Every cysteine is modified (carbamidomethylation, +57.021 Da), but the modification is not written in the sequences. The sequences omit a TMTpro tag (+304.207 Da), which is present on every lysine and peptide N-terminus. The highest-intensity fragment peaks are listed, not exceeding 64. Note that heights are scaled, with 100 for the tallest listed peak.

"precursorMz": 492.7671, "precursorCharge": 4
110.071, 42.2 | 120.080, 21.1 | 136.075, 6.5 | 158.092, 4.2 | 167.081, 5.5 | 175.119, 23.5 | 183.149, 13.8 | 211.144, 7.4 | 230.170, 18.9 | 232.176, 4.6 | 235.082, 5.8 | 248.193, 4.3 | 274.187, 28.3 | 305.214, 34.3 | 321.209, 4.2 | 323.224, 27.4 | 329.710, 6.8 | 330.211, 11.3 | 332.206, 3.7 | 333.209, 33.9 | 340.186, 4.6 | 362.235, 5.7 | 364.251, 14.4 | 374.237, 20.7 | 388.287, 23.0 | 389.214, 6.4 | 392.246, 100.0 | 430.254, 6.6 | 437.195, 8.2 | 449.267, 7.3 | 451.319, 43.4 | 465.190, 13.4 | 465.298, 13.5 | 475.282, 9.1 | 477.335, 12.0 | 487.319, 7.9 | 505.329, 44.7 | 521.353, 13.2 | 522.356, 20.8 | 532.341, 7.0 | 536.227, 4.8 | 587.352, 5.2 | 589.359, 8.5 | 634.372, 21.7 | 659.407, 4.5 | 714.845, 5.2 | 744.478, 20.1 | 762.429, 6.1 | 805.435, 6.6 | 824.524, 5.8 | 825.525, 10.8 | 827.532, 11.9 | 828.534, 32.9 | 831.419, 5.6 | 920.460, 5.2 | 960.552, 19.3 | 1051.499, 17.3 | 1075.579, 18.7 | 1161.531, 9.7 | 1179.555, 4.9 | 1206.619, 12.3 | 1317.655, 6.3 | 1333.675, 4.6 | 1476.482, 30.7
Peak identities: 175.119 (y1), 744.478 (y3), 430.254 (y4++), 960.552 (y5), 1075.579 (y6), 1206.619 (y7), 392.246 (b1), 505.329 (b2), 634.372 (b3), 762.429 (b4), 158.092 (y1-NH3), 1317.655 (y8-NH3), 487.319 (b2-H2O), 364.251 (a1), 477.335 (a2), 110.071 (immonium H), 305.214 (intact tag)
Call: SIEQMDTDHKR (near certain, 99%)
Elemental formula: C70[13C]14H140N20[15N]4O27S; Explained intensity: 41%; Bonds covered: 9 of 10; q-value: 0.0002; Protein match: Thyroid hormone receptor interactor 11 (Trip11, B2RY51); Position in protein: 778-788; Order taken from the database: H9-K10

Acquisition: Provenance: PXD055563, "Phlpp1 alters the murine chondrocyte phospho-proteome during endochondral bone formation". Source species: Mus musculus. Recorded for this sample: material: chondrocytes; extract: total protein (unenriched); fraction: 11. Proteins were digested with trypsin. MS/MS acquired on Orbitrap Fusion Lumos.